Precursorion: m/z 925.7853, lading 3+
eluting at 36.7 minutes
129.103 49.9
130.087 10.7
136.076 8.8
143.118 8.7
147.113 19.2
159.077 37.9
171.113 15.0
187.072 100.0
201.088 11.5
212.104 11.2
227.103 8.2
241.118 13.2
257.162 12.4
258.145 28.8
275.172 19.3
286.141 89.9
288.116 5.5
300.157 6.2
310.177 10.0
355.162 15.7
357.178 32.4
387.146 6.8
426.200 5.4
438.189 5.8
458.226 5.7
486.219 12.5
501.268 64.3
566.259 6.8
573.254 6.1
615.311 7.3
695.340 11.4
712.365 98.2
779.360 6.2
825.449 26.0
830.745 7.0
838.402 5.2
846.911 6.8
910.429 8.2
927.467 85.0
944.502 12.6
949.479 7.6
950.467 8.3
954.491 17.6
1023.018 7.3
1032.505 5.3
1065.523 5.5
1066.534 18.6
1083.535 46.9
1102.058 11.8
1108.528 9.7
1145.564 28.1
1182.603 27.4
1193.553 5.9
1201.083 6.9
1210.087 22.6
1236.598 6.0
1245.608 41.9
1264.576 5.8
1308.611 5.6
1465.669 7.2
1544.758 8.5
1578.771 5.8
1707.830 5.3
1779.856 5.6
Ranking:
#1 DAVAESASFKEESNKVEELPNPEQK | 99%
Elemental formula: C118H187N31O46; Theoretical neutral mass: 2774.3246 Da; Precursor mass error: +3.4 ppm; Share of listed intensity explained: 81%; Cleavages seen: 18 of 24; Neutral mass: 2774.334 Da
Interpreted peaks: 147.113 y1; 275.172 y2; 501.268 y4; 615.311 y5; 712.365 y6; 825.449 y7; 954.491 y8; 1083.535 y9; 1182.603 y10; 949.479 y16(2+); 1023.018 y17(2+); 1066.534 y18(2+); 1102.058 y19(2+); 1145.564 y20(2+); 1210.087 y21(2+); 1245.608 y22(2+); 830.745 y22(3+); 187.072 b2; 286.141 b3; 357.178 b4; 486.219 b5; 573.254 b6; 1264.576 b12; 846.911 b16(2+); 1032.505 b19(2+); 129.103 y1-H2O; 130.087 y1-NH3; 257.162 y2-H2O; 695.340 y6-NH3; 1065.523 y9-H2O; 1201.083 y21-H2O(2+); 1236.598 y22-H2O(2+); 838.402 b16-NH3(2+); 159.077 a2; 258.145 a3; 458.226 a5; 143.118 internal AV-CO; 171.113 internal AV; 201.088 internal AE; 212.104 internal PN; 227.103 internal PE; 300.157 internal VAE; 355.162 internal PEQ; 566.259 internal PNPEQ

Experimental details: Proteolytic enzyme: trypsin. The spectra were recorded with HCD fragmentation.